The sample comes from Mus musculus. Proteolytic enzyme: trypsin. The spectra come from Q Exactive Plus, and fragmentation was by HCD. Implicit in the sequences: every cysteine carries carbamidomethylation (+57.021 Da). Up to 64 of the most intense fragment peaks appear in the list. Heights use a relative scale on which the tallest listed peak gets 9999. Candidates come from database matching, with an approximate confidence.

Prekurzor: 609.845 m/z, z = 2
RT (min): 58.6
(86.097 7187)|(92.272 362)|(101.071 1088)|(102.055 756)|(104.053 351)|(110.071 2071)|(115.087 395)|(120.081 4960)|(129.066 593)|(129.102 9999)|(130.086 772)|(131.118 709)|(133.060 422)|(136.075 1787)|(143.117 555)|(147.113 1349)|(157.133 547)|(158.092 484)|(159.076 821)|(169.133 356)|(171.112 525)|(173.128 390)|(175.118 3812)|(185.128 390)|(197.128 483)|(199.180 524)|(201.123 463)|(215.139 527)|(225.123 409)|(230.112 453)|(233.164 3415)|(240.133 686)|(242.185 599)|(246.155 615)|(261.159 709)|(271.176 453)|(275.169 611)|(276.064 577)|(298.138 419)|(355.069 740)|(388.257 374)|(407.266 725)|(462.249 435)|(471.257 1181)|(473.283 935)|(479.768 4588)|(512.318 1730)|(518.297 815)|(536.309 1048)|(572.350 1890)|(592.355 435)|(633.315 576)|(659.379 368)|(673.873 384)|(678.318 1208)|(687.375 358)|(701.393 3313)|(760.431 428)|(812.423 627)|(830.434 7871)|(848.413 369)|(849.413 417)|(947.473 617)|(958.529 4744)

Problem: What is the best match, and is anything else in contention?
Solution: FLKEEVNIAR
Posterior probability: 0.99
Alternative assignments: none

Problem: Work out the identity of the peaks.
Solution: 86.097 [imm(L/I)], 102.055 [imm(E)], 120.081 [imm(F)], 157.133 [int IA-CO], 158.092 [y1-NH3], 175.118 [y1], 185.128 [int IA], 233.164 [a2], 242.185 [int LK], 246.155 [y2], 261.159 [b2], 471.257 [y8-NH3++], 473.283 [y4], 479.768 [y8++], 518.297 [b4], 536.309 [y9++], 572.350 [y5], 701.393 [y6], 812.423 [y7-H2O], 830.434 [y7], 958.529 [y8]

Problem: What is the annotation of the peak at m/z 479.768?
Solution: m/z 479.768 is identified as y8++, representing the last 8 residues (KEEVNIAR), charge 2+.

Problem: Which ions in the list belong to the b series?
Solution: b2 and b4.

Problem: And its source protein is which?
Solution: Neuronal-specific septin-3 (Septin3, Q9Z1S5), residues 153 to 162.